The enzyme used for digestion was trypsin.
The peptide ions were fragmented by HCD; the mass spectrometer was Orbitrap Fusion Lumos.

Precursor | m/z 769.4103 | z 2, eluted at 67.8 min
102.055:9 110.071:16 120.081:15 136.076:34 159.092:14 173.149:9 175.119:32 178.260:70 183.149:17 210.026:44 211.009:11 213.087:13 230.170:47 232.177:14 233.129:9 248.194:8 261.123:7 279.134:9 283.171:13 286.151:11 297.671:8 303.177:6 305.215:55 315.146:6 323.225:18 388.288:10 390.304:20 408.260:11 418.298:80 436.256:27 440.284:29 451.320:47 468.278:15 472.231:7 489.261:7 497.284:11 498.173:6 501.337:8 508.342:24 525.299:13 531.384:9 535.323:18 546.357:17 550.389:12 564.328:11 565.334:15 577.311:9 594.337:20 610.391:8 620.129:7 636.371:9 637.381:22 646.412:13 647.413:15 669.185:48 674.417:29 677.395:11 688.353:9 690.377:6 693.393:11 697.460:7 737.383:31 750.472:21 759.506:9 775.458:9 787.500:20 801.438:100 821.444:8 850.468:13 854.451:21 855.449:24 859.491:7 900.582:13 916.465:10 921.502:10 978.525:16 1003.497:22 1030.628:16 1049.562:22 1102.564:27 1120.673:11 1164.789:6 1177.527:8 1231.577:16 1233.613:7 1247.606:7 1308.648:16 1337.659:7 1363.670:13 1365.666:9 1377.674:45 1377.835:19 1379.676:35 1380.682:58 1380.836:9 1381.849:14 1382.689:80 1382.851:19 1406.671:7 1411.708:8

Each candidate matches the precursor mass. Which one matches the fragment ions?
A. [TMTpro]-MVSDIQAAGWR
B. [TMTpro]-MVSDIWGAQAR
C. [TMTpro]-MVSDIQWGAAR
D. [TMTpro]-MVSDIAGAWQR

D fits best. Matched b and y ion counts: 13 for A, 10 for B, 11 for C and 15 for D.

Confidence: 99%
Fragment annotation: 175.119 y1, 303.177 y2, 489.261 y3, 688.353 y6, 801.438 y7, 916.465 y8, 1003.497 y9, 1102.564 y10, 436.256 b1, 535.323 b2, 737.383 b4, 850.468 b5, 921.502 b6, 978.525 b7, 1049.562 b8, 286.151 y2-NH3, 472.231 y3-NH3, 408.260 a1, 315.146 int GAW, 159.092 Imm-W, 305.215 intact tag